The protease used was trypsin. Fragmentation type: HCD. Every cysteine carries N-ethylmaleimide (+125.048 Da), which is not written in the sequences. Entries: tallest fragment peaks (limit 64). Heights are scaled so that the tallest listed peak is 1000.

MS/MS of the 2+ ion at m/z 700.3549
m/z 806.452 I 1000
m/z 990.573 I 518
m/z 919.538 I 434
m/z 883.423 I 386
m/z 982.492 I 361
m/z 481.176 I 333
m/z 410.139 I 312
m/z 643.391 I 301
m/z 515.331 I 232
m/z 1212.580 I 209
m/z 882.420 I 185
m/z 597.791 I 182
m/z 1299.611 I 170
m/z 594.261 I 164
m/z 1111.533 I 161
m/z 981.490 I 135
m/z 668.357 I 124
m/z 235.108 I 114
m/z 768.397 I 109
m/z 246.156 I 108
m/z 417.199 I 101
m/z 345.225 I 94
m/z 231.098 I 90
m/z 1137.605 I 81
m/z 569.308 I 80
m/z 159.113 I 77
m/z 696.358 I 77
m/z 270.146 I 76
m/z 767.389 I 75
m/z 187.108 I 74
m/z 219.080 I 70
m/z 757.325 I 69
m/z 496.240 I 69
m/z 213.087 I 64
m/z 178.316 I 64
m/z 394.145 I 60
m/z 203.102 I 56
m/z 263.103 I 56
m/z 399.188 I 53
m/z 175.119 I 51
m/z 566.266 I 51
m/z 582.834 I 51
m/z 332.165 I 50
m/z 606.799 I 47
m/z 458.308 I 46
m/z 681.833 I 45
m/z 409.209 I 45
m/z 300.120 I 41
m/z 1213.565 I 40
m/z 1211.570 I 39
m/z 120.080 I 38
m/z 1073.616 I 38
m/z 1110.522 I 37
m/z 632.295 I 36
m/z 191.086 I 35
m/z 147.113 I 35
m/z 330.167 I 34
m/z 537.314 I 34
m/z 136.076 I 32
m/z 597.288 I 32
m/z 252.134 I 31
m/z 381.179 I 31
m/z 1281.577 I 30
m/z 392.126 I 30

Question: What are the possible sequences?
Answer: DFM[+15.9949]ALYQGLVAR (very strong)

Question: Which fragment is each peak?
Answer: 175.119 is y1 +R, 246.156 is y2 +A, 345.225 is y3 +V, 458.308 is y4 +L, 515.331 is y5 +G, 643.391 is y6 +Q, 806.452 is y7 +Y, 919.538 is y8 +L, 990.573 is y9 +A, 1137.605 is y10 +M[+15.9949], 569.308 is y10^2+, 263.103 is b2 +DF, 410.139 is b3 +M[+15.9949], 481.176 is b4 +A, 594.261 is b5 +L, 757.325 is b6 +Y, 1073.616 is y10-CH4SO, 392.126 is b3-H2O, 235.108 is a2, 566.266 is a5, 668.357 is parent-CH4SO^2+, 191.086 is internal M[+15.9949]A-CO, 219.080 is internal M[+15.9949]A, 332.165 is internal M[+15.9949]AL, 120.080 is Imm-F, 136.076 is Imm-Y
Further peaks fit a co-eluting peptide: VSTEVDASLSFDK, 2+, precursor 699.34. Ions: 147.113 is y1, 187.108 is b2, 409.209 is y3, 417.199 is b4, 496.240 is y4, 696.358 is y6, 767.389 is y7, 882.420 is y8, 981.490 is y9